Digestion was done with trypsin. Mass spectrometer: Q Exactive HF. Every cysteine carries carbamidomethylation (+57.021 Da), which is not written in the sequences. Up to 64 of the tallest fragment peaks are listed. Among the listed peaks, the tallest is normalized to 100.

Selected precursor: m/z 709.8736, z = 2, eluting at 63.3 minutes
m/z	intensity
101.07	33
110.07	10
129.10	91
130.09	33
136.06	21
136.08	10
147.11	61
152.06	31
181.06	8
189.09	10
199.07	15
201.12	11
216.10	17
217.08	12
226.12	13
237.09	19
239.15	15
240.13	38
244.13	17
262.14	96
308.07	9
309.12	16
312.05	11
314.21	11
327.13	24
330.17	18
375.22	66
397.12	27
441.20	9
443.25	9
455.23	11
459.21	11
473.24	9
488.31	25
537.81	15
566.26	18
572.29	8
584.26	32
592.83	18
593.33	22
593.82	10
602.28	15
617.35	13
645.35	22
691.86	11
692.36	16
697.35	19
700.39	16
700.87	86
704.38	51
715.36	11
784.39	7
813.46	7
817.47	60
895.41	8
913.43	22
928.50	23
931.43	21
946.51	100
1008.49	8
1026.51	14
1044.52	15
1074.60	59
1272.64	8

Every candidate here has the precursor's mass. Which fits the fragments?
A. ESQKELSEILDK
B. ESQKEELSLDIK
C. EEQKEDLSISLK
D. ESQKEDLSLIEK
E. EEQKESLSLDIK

Which one? A, ESQKELSEILDK. Matching b and y ions: 18 for A, 14 for B, 3 for C, 12 for D and 7 for E.

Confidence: 99%
Ion assignments:
946.51 → y8
262.14 → y2
129.10 → y1-H2O
700.87 → parent-H2O^2+
375.22 → y3
147.11 → y1
817.47 → y7
1074.60 → y9
704.38 → y6
130.09 → y1-NH3
101.07 → immonium Q
584.26 → b5-H2O
488.31 → y4
327.13 → b3-H2O
928.50 → y8-H2O
593.33 → y10-NH3^2+
645.35 → y11^2+
913.43 → b8-H2O
931.43 → b8
697.35 → b6-H2O
330.17 → int. ELS
592.83 → y10-H2O^2+
216.10 → int. SQ
244.13 → y2-H2O
602.28 → b5
1044.52 → b9
537.81 → y9^2+
199.07 → b2-H2O
1026.51 → b9-H2O
617.35 → y5
217.08 → b2
455.23 → b4-H2O
715.36 → b6
201.12 → int. LS
459.21 → int. ELSE
189.09 → a2
443.25 → int. LSEI
473.24 → b4
1272.64 → b11
784.39 → b7-H2O